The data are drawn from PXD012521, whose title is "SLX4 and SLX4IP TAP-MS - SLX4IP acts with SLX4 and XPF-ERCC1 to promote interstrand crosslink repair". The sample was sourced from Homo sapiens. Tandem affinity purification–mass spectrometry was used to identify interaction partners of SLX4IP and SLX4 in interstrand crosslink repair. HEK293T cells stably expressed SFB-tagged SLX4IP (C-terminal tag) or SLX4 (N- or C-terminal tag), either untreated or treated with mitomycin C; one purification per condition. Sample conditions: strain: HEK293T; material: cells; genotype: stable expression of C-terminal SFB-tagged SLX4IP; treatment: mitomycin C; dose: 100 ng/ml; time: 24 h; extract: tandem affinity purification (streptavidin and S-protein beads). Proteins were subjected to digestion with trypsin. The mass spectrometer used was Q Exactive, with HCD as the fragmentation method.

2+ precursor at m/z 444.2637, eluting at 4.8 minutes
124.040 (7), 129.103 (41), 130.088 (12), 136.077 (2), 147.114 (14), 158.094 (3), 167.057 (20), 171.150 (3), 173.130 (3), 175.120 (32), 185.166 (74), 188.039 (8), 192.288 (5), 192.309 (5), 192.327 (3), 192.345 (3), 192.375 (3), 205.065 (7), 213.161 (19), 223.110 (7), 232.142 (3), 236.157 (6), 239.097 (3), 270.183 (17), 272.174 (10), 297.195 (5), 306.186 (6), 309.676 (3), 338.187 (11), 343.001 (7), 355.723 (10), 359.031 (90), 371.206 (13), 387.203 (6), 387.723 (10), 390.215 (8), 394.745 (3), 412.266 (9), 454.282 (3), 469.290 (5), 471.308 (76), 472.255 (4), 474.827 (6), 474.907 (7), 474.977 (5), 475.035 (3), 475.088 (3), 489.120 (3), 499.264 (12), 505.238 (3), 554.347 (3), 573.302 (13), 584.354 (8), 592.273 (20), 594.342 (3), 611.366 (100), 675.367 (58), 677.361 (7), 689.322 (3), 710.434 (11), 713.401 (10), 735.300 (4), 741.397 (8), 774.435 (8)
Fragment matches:
158.094 → y1-NH3
175.120 → y1
185.166 → a2
213.161 → b2
236.157 → y4^2+
270.183 → b3
297.195 → int. PAK
306.186 → y6-CH4SO^2+
309.676 → y5^2+
338.187 → y6^2+
355.723 → y7-CH4SO^2+
387.723 → y7^2+
412.266 → parent-CH4SO^2+
454.282 → y4-NH3
471.308 → y4
554.347 → y5-CH4SO
611.366 → y6-CH4SO
675.367 → y6
710.434 → y7-CH4SO
713.401 → b7
774.435 → y7
Ranked matches: {"LVGM[Oxidation]PAKR": "secure, 99%"}
Modifications: oxidation on M4 | Monoisotopic mass: 886.5059 Da | Precursor error: +7.9 ppm | Bond coverage: 5 of 7 | Species: Homo sapiens | Neutral mass: 886.513 Da | Residues the ladder does not order: P5-K7